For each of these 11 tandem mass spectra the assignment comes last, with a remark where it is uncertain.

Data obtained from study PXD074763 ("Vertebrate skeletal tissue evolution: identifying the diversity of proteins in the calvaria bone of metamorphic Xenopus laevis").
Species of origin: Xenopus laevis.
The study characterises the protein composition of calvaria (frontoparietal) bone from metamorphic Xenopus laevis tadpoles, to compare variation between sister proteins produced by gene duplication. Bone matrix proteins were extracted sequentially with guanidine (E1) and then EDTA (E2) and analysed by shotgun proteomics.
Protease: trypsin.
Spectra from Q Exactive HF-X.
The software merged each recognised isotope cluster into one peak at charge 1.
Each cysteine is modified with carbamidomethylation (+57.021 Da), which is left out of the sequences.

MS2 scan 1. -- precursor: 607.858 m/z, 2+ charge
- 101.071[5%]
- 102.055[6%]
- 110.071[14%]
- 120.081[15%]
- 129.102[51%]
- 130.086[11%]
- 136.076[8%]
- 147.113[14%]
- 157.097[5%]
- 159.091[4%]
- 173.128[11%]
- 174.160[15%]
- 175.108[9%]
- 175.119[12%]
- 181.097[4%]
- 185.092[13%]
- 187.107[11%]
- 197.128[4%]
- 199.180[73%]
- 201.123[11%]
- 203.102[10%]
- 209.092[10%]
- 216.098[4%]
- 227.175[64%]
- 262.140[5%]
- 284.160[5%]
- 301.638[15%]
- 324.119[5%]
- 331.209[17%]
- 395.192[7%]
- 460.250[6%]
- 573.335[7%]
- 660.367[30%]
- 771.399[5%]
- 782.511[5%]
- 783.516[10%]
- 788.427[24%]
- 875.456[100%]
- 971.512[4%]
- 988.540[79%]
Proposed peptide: LLLSQSIEGVR
Certainty: firm, 99%
Alternatives: -
Bond coverage: 8 of 10
Peak labels: 101.071 [immonium Q], 102.055 [immonium E], 129.102 [int. GV-CO], 157.097 [int. GV], 173.128 [int. LS-CO], 175.119 [y1], 199.180 [a2], 201.123 [int. LS], 216.098 [int. SQ], 227.175 [b2], 331.209 [y3], 460.250 [y4], 573.335 [y5], 660.367 [y6], 771.399 [y7-NH3], 788.427 [y7], 875.456 [y8], 971.512 [y9-NH3], 988.540 [y9]

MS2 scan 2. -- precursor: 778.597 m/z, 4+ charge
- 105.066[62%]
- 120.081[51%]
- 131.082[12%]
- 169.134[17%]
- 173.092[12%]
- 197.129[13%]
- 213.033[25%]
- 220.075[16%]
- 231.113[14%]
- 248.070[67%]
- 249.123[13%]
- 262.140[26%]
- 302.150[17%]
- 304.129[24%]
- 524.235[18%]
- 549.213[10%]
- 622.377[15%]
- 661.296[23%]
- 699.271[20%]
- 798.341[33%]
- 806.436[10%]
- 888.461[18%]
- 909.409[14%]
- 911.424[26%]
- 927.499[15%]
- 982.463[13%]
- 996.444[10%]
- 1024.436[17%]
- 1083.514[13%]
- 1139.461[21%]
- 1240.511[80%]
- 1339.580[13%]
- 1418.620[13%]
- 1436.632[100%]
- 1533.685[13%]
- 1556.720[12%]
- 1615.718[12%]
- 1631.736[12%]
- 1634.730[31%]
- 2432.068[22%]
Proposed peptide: SCFTALGPDEHYVPTPVTDDTFHFDDK
Certainty: good, 90%
Alternatives: -
Bond coverage: 12 of 26
Peak labels: 120.081 [immonium F], 169.134 [int. VP-CO], 173.092 [int. TA], 197.129 [int. VP], 220.075 [a2], 231.113 [int. FT-H2O], 248.070 [b2], 249.123 [int. FT], 262.140 [y2], 524.235 [y4], 549.213 [b5-H2O], 661.296 [y5], 909.409 [y7], 1024.436 [y8], 1139.461 [y9], 1240.511 [y10], 1339.580 [y11], 1418.620 [y12-H2O], 1436.632 [y12], 1634.730 [y14], 2432.068 [y21]

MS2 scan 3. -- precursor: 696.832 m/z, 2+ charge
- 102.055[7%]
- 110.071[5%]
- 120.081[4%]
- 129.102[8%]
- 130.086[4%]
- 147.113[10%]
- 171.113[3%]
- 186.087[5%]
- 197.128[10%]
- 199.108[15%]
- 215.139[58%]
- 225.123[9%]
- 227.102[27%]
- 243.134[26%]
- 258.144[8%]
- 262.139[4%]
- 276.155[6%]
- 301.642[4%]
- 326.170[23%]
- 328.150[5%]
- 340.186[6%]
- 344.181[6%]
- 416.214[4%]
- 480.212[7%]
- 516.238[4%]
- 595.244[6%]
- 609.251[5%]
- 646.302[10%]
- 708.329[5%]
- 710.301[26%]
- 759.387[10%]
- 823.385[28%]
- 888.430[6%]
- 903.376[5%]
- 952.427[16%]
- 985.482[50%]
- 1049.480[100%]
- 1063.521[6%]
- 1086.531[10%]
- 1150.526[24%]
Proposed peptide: EITPEITEM[+15.9949]ADK
Certainty: firm, 99%
Alternatives: -
Bond coverage: 9 of 11
Peak labels: 102.055 [a1], 129.102 [y1-H2O], 130.086 [y1-NH3], 147.113 [y1], 171.113 [int. TP-CO], 199.108 [int. TP], 215.139 [a2], 225.123 [b2-H2O], 227.102 [int. PE], 243.134 [b2], 262.139 [y2], 326.170 [b3-H2O], 328.150 [int. TPE], 340.186 [int. PEI], 344.181 [b3], 416.214 [y4-CH4SO], 480.212 [y4], 516.238 [y9-H2O(2+)], 609.251 [y5], 646.302 [y6-CH4SO], 710.301 [y6], 759.387 [y7-CH4SO], 823.385 [y7], 888.430 [y8-CH4SO], 952.427 [y8], 985.482 [y9-CH4SO], 1049.480 [y9], 1086.531 [y10-CH4SO], 1150.526 [y10]

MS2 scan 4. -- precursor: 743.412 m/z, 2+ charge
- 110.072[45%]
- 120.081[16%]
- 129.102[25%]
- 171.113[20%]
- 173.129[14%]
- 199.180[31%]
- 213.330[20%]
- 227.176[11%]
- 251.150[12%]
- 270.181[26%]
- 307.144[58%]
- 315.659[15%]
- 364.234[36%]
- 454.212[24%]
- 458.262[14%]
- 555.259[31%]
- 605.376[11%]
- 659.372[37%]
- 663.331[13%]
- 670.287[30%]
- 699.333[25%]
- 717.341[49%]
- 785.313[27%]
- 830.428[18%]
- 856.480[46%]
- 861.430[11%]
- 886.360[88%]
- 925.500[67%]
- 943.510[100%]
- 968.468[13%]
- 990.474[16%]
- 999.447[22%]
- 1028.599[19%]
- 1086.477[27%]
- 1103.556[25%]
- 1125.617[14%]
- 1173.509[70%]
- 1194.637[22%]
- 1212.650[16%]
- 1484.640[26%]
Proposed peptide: VAVILESDPSLSQK
Certainty: good, 90%
Alternatives: -
Bond coverage: 6 of 13
Peak labels: 129.102 [y1-H2O], 171.113 [b2], 270.181 [b3], 458.262 [y4-NH3], 659.372 [y6], 861.430 [y8], 990.474 [y9], 1103.556 [y10]

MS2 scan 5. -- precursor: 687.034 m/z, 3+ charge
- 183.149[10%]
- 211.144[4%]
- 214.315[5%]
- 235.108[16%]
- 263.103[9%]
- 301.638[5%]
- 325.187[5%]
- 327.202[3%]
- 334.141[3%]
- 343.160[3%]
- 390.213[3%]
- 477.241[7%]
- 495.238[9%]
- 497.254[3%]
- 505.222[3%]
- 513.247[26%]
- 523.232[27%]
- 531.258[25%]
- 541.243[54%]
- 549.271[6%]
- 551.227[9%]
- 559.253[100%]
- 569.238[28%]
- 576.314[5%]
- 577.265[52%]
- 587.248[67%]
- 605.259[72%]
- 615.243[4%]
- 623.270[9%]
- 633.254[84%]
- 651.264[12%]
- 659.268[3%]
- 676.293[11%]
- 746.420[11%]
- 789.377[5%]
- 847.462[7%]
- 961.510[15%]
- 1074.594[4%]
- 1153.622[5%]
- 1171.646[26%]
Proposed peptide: DFAENVLVPLNTGIVSGWK
Certainty: firm, 99%
Alternatives: -
Bond coverage: 12 of 18
Peak labels: 235.108 [a2], 263.103 [b2], 334.141 [b3], 390.213 [y3], 477.241 [y4], 576.314 [y5], 659.268 [b6-NH3], 676.293 [b6], 746.420 [y7], 789.377 [b7], 847.462 [y8], 961.510 [y9], 1074.594 [y10], 1171.646 [y11]

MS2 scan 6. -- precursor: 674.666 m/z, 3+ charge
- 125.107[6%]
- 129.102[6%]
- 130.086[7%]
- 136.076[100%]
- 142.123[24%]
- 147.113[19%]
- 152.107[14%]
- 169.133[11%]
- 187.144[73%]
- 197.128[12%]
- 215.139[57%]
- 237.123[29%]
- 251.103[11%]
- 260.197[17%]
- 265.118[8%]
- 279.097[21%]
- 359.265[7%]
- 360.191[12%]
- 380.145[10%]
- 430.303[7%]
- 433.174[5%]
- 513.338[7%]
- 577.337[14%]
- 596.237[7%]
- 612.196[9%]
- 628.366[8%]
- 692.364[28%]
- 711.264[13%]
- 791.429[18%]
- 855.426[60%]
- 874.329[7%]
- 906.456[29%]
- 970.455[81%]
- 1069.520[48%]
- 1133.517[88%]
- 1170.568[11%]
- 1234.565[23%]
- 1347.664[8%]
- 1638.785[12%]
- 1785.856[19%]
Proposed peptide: VHFSGFDEDRPGQLVYR
Certainty: tentative, 60%
Alternatives: other (tentative, 40%)
Peak labels: 136.076 [immonium Y], 1347.664 [y11], 1638.785 [y14], 1785.856 [y15]

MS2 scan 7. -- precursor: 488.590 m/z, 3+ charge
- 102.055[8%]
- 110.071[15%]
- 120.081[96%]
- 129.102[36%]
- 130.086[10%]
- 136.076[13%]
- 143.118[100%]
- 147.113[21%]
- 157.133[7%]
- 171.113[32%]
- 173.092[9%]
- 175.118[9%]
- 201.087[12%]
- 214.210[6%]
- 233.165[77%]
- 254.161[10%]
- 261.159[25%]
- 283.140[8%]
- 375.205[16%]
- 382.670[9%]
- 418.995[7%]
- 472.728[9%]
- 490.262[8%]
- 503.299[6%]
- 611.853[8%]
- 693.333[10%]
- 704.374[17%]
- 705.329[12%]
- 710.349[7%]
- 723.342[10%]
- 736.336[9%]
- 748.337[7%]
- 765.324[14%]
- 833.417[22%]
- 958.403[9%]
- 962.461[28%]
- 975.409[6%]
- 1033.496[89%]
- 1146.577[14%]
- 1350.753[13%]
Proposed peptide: AVFIAEESNKPMK
Certainty: firm, 99%
Alternatives: -
Bond coverage: 9 of 12
Peak labels: 102.055 [immonium E], 120.081 [immonium F], 129.102 [y1-H2O], 130.086 [y1-NH3], 143.118 [a2], 147.113 [y1], 171.113 [b2], 173.092 [int. AE-CO], 201.087 [int. AE], 233.165 [int. FI-CO], 261.159 [int. FI], 375.205 [y3], 472.728 [y8-H2O(2+)], 503.299 [y4], 704.374 [y6], 833.417 [y7], 962.461 [y8], 1033.496 [y9], 1146.577 [y10]

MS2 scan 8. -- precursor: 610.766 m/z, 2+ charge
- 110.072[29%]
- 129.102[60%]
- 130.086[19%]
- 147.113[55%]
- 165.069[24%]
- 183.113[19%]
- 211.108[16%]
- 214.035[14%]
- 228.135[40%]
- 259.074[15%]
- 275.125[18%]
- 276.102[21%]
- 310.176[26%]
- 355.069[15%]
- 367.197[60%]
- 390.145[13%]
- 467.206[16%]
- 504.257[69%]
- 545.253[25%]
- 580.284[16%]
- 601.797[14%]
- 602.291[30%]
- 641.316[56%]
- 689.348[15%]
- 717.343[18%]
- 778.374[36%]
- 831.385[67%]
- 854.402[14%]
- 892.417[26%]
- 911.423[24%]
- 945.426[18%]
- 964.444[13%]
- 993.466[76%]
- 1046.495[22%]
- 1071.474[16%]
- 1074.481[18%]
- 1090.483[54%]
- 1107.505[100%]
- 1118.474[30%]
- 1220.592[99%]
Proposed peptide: M[+15.9949]QNPTADQDGK
Certainty: good, 90%
Alternatives: -
Bond coverage: 3 of 10
Peak labels: 129.102 [y1-H2O], 130.086 [y1-NH3], 147.113 [y1], 259.074 [b2-NH3], 276.102 [b2], 390.145 [b3], 831.385 [y8], 945.426 [y9]

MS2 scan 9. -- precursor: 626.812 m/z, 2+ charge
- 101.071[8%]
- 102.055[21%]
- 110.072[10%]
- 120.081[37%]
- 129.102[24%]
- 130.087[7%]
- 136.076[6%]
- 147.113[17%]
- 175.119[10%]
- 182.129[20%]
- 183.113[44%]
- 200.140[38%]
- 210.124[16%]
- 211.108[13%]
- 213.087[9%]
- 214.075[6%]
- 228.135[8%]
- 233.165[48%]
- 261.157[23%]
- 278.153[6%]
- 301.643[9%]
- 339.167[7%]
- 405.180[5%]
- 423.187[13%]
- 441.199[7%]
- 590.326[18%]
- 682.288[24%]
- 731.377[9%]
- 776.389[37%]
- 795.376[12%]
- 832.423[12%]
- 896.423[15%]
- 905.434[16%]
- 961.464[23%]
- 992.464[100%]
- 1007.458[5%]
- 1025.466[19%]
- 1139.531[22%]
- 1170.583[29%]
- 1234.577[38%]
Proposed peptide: IFSEGESQISR
Certainty: firm, 99%
Alternatives: -
Bond coverage: 6 of 10
Peak labels: 101.071 [immonium Q], 102.055 [immonium E], 120.081 [immonium F], 175.119 [y1], 233.165 [a2], 261.157 [b2], 590.326 [y5], 776.389 [y7], 905.434 [y8], 992.464 [y9], 1139.531 [y10]

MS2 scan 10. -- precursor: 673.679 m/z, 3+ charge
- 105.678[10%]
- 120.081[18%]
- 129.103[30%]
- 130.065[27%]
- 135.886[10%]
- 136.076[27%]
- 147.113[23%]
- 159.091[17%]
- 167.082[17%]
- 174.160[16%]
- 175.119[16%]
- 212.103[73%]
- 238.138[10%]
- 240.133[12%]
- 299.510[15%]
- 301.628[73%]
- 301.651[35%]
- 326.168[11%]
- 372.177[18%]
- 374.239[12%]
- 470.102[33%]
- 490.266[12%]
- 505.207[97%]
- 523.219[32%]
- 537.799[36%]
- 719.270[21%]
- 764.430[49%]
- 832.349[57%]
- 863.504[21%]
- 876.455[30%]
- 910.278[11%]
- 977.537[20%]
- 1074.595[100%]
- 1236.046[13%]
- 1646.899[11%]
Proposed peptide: VECESNLIPNVGGYLVQK
Certainty: good, 90%
Alternatives: -
Bond coverage: 8 of 17
Peak labels: 129.103 [y1-H2O], 136.076 [immonium Y], 147.113 [y1], 374.239 [y3], 537.799 [y10(2+)], 719.270 [b6], 764.430 [y7], 832.349 [b7], 863.504 [y8], 977.537 [y9], 1074.595 [y10]

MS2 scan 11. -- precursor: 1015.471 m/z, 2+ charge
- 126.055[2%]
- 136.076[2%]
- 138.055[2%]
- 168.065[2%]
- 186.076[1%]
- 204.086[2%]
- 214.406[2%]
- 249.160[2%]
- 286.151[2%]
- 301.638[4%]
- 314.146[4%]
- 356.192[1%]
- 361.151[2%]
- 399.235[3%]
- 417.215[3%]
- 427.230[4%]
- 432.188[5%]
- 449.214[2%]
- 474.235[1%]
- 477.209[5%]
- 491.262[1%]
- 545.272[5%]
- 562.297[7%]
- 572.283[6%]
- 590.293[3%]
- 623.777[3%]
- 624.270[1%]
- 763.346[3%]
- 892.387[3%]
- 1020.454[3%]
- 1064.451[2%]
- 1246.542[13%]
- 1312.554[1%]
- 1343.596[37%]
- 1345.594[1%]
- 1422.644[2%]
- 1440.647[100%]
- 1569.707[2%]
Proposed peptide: LYGGAGAPPPEGAEGAEETEK
Certainty: good, 90%
Alternatives: -
Bond coverage: 6 of 20
Peak labels: 136.076 [immonium Y], 249.160 [a2], 562.297 [a7], 572.283 [b7-H2O], 590.293 [b7], 623.777 [y12(2+)], 763.346 [y7], 892.387 [y8], 1020.454 [y10], 1246.542 [y12], 1343.596 [y13], 1422.644 [y14-H2O], 1440.647 [y14]